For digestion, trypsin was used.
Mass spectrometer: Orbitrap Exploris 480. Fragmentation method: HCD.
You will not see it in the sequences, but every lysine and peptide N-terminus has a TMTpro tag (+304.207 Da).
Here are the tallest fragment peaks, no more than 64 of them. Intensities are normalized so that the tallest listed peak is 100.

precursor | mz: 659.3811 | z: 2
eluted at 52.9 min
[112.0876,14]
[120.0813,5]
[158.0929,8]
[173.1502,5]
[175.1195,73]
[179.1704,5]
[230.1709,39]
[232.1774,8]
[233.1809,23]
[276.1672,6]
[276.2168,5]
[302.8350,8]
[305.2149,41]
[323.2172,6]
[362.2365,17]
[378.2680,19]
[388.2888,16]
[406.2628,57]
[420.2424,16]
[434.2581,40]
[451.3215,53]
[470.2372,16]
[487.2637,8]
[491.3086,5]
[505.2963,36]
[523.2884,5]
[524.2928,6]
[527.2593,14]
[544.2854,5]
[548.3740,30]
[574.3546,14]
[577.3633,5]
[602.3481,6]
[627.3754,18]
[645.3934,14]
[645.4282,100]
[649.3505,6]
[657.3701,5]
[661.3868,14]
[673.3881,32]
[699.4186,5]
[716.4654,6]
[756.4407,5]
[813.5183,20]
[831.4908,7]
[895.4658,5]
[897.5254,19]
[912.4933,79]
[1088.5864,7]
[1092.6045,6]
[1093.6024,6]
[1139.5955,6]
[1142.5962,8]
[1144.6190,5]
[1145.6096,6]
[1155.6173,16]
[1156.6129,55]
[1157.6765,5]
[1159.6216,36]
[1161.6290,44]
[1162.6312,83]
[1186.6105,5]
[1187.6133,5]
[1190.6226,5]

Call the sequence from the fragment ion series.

The precursor has m/z 659.3811 and charge 2+, which gives a neutral mass of 1316.748 Da.

The y-ion series, read from the C-terminus, with a start of 19.018 (water plus a proton):
y1 175.1195: +156.1017 = R
y2 276.1672: +101.0477 = T
y4 487.2637: +211.0965 = possibly N + P
y5 544.2854: +57.0217 = G
y6 657.3701: +113.0847 = L/I
y ion 912.4933: +255.1232 = an unresolved gap
Last y ion to whole peptide (MH+): 405.26 = T with the terminal +304.21

Stepping through the b ions from the N-terminus, beginning from a proton (1.007):
b1 406.2628: +405.2555 = T with the terminal +304.21
b3 574.3546: +168.0918 = possibly A + P
b4 661.3868: +87.0322 = S
b6 831.4908: +170.1040 = possibly A + V, or G + L/I

So far the sequence reads T(168.0918 Da)SLG(211.0965 Da)TR, with masses in place of the unread parts. L = Leu or Ile.

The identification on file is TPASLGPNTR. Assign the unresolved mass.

PA accounts for the 168.0918 gap (calc. 168.090).
PN accounts for the 211.0965 gap (calc. 211.096).
The whole peptide comes to 1316.737 Da, against 1316.748 measured.

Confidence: high
Ions assigned: imm(R-17) (112.0876), y1-17 (158.0929), y1 (175.1195), y2 (276.1672), intact tag (305.2149), a1 (378.2680), b1 (406.2628), y4-17 (470.2372), y4 (487.2637), internal-PASLGP (523.2884), y5-17 (527.2593), y5 (544.2854), b3 (574.3546), y6 (657.3701), b4 (661.3868), b6 (831.4908), y9-17 (895.4658), y9 (912.4933)